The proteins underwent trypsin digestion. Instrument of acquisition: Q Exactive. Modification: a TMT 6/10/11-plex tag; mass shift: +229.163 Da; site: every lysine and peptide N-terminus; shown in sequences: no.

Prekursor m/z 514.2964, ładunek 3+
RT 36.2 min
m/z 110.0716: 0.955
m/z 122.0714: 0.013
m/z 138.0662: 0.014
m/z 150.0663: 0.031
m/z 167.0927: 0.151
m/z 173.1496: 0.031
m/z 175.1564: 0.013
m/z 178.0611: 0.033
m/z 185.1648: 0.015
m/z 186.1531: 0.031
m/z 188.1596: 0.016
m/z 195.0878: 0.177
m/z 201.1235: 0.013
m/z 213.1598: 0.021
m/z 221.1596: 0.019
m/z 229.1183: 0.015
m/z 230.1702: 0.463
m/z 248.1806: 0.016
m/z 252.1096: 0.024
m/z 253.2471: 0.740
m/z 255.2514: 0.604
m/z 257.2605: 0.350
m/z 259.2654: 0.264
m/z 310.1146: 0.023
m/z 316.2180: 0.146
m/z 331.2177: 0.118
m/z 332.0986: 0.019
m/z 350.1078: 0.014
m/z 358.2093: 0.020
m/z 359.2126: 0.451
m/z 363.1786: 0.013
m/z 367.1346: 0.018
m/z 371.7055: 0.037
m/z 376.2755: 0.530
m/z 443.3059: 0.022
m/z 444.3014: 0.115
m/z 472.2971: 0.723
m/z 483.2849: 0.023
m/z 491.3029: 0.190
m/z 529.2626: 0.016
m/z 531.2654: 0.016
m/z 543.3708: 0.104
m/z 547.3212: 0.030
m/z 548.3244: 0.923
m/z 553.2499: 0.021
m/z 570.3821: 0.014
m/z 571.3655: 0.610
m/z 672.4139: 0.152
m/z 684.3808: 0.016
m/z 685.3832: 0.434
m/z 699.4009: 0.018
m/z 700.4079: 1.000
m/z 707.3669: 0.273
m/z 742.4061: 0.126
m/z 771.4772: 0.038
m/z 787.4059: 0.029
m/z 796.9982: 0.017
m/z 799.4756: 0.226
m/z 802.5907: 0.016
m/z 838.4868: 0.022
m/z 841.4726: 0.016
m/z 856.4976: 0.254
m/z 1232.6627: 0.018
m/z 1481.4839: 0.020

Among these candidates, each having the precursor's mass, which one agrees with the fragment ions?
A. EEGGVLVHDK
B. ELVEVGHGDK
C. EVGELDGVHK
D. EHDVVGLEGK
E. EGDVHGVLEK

B - ELVEVGHGDK.

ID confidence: near certain, 99%
What each peak is: 376.28: y1 +K, 491.30: y2 +D, 548.32: y3 +G, 685.38: y4 +H, 742.41: y5 +G, 371.71: y5^2+, 841.47: y6 +V, 359.21: b1 +E, 472.30: b2 +L, 571.37: b3 +V, 700.41: b4 +E, 799.48: b5 +V, 856.50: b6 +G, 838.49: b6-H2O, 331.22: a1, 444.30: a2, 543.37: a3, 672.41: a4, 771.48: a5, 167.09: internal-GH-CO, 185.16: internal-LV-CO, 195.09: internal-GH, 201.12: internal-VE-CO, 213.16: internal-LV, 229.12: internal-VE, 252.11: internal-GHG, 310.11: internal-HGD, 367.13: internal-GHGD, 110.07: immonium H, 230.17: intact tag